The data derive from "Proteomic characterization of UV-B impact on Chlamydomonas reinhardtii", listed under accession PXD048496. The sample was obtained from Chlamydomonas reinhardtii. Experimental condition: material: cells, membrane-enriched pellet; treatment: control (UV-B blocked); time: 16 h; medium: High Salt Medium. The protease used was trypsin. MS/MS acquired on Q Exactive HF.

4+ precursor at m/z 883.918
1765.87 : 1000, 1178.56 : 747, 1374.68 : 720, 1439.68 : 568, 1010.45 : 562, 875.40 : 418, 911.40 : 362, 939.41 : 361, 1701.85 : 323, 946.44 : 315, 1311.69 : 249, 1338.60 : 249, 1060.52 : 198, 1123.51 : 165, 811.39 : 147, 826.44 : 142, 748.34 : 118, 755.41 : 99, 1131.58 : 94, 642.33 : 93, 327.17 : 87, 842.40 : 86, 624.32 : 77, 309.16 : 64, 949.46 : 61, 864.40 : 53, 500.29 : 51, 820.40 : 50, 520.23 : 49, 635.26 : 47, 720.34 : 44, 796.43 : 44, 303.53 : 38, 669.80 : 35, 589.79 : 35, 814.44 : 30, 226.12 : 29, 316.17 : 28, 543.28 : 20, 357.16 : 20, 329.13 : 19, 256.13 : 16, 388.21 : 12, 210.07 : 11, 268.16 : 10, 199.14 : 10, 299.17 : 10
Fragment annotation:
1178.56: y10
911.40: y7
1338.60: y11
748.34: y6
327.17: int APAS
624.32: int PVC[Carbamidomethyl]PAV
520.23: y4
635.26: y5
669.80: y11++
589.79: y10++
226.12: int GAP
357.16: int PVC[Carbamidomethyl]
329.13: int C[Carbamidomethyl]PA
256.13: int PAS
268.16: int PAV
199.14: b2
ID: VVLSSAAQC[Carbamidomethyl]PAAQATC[Carbamidomethyl]GAPASPVC[Carbamidomethyl]PAVYLDC[Carbamidomethyl]QGR
Reliability: weak, 60%